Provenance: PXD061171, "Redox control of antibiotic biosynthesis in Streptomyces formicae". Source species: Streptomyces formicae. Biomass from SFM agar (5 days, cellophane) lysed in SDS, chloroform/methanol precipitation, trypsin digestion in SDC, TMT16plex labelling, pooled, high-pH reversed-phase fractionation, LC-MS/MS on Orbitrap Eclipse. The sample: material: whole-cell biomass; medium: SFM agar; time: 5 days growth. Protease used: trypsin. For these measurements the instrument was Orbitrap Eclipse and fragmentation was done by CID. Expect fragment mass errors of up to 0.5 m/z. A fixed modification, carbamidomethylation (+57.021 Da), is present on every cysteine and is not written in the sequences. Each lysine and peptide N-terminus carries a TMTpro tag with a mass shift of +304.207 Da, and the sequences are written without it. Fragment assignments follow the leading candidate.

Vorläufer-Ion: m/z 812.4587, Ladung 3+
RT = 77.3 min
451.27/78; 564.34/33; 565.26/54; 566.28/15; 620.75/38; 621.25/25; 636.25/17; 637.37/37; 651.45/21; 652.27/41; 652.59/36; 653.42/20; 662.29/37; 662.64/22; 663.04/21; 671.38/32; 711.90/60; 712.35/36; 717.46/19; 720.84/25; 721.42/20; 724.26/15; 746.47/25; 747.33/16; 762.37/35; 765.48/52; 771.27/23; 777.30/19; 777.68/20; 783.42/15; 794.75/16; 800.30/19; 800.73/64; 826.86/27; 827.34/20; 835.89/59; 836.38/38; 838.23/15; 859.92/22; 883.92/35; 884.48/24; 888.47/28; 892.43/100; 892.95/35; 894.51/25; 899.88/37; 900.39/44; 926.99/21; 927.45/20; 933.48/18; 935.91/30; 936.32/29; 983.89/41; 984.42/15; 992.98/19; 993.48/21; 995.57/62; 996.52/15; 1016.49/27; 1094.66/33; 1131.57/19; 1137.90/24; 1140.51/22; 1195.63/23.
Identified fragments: y1 at 451.27, y2 at 565.26, y3 at 652.27, y4 at 765.48, y5 at 894.51, y6 at 995.57, y7 at 1094.66, y8 at 1195.63, y13^2 at 859.92, b4 at 717.46, b6 at 933.48, b8^2 at 564.34, b9^2 at 620.75, b10^2 at 671.38, b11^2 at 720.84, b13^2 at 835.89, b14^2 at 892.43, b15^2 at 935.91, b16^2 at 993.48, y2 isotope at 566.28, y6 isotope at 996.52
Putative IDs:
1. LLADTDHGLTVTELSNK	99%
Modifications: only the fixed ones; Monoisotopic mass: 2434.3564 Da; Precursor error: -0.9 ppm; Share of listed intensity explained: 41%; Cleavages seen: 11 of 16; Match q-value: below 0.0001; Source protein: Transcriptional regulator, IclR family (KY5_3078c, A0A291Q9A1); Position in protein: 18-34; Taxon: Streptomyces formicae; Neutral mass: 2434.354 Da